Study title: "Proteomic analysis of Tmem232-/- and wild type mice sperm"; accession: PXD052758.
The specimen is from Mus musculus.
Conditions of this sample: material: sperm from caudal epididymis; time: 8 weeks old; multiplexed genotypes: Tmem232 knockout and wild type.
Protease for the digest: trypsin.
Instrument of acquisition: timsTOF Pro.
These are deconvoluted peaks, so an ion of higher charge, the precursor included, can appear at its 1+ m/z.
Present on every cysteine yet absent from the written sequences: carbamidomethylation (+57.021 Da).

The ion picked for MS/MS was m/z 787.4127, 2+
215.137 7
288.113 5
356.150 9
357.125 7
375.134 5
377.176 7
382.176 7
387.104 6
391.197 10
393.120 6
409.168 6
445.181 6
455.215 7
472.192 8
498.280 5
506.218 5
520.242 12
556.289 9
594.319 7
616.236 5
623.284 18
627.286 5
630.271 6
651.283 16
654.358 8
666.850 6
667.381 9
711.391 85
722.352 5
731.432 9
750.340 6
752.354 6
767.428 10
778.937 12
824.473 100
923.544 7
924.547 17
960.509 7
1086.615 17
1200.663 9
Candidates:
- LEMNYVLGGVVSHR, 99%
Elemental formula: C69H112N20O20S; Monoisotopic mass: 1572.8082 Da; Mass error: +1.7 ppm; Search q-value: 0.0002; Neutral mass: 1572.811 Da; Order not shown by the fragments: L1-M3, G9-V10, V11-R14
Fragment annotation:
498.280 y(4)
654.358 y(6) +GV
711.391 y(7) +G
824.473 y(8) +L
923.544 y(9) +V
1086.615 y(10) +Y
1200.663 y(11) +N
651.283 b(5)
750.340 b(6) +V
382.176 y(3)-NH3
722.352 y(13)-NH3²⁺
215.137 a(2)
623.284 a(5)
357.125 int EMN-H2O
375.134 int EMN